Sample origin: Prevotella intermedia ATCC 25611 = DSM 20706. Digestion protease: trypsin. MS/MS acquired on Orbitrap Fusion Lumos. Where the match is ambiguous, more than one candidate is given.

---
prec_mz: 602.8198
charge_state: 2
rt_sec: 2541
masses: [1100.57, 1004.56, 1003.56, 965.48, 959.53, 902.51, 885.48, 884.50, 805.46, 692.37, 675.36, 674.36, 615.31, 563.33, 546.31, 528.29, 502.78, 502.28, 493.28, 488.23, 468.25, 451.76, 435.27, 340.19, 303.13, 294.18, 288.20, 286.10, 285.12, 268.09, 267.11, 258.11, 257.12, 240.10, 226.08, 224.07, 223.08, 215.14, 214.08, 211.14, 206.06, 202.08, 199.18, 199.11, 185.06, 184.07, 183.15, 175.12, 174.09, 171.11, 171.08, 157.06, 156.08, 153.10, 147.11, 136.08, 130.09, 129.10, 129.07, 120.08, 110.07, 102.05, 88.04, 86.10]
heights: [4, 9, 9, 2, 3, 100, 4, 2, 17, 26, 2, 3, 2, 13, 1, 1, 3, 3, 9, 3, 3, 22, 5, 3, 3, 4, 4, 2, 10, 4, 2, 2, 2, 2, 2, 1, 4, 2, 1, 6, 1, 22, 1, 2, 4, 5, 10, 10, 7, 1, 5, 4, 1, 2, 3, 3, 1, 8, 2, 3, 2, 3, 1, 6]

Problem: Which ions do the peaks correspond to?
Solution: 86.10 -> immonium L/I | 102.05 -> immonium E | 120.08 -> immonium F | 171.11 -> internal TP-CO | 174.09 -> a2+ | 175.12 -> y1+ | 183.15 -> internal PL-CO | 184.07 -> b2-H2O+ | 185.06 -> b2-NH3+ | 199.11 -> internal TP | 202.08 -> b2+ | 211.14 -> internal PL | 240.10 -> internal EQ-H2O | 258.11 -> internal EQ | 285.12 -> b3-H2O+ | 286.10 -> b3-NH3+ | 288.20 -> y2+ | 303.13 -> b3+ | 340.19 -> internal PLE | 435.27 -> y3+ | 451.76 -> y7++ | 468.25 -> internal PLEQ | 493.28 -> y8-H2O++ | 502.28 -> y8++ | 502.78 -> y8++ 13C | 546.31 -> y4-NH3+ | 563.33 -> y4+ | 615.31 -> internal PLEQF | 674.36 -> y5-H2O+ | 692.37 -> y5+ | 805.46 -> y6+ | 884.50 -> y7-H2O+ | 885.48 -> y7-NH3+ | 902.51 -> y7+ | 1003.56 -> y8+ | 1004.56 -> y8+ 13C

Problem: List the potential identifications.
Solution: NSTPLEQFLR
Chance of being right: 99%